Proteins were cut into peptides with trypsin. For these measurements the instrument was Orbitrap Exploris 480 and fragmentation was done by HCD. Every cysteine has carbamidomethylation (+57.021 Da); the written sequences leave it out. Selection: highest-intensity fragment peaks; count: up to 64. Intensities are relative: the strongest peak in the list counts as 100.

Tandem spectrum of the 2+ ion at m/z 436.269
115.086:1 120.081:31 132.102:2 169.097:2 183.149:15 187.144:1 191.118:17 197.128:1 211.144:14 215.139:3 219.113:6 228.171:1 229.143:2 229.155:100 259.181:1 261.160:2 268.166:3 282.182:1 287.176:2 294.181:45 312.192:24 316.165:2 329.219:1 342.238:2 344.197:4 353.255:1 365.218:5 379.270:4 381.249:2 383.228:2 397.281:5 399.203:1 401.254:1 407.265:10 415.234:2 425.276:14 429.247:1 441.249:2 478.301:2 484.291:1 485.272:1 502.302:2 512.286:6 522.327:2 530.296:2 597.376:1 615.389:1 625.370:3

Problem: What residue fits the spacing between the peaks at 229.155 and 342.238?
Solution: The separation is 113.083, consistent with leucine or isoleucine (L/I) at residue mass 113.084.

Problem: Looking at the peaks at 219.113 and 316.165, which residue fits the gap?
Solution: The two peaks differ by 97.052; this matches proline (P), residue mass 97.053.

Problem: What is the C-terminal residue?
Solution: Leucine or isoleucine, symbol L/I.

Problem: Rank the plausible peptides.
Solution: FAPLTLPI (confidence 99%)

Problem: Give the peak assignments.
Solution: y2 229.155 | internal PLT-H2O 294.181 | Imm-F 120.081 | internal PLT 312.192 | a2 191.118 | y2-H2O 211.144 | y4-H2O 425.276 | b5-H2O 512.286 | b2 219.113 | internal LT 215.139 | b6-H2O 625.370 | b3 316.165 | b5 530.296 | y3 342.238 | y1 132.102 | internal AP 169.097 | a5 502.302 | internal APLT 383.228 | internal PLTLP 522.327 | b4 429.247 | a4 401.254 | internal LT-CO 187.144 | internal LT-H2O 197.128 | internal APL 282.182

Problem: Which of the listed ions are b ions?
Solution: b2, b3, b4 and b5.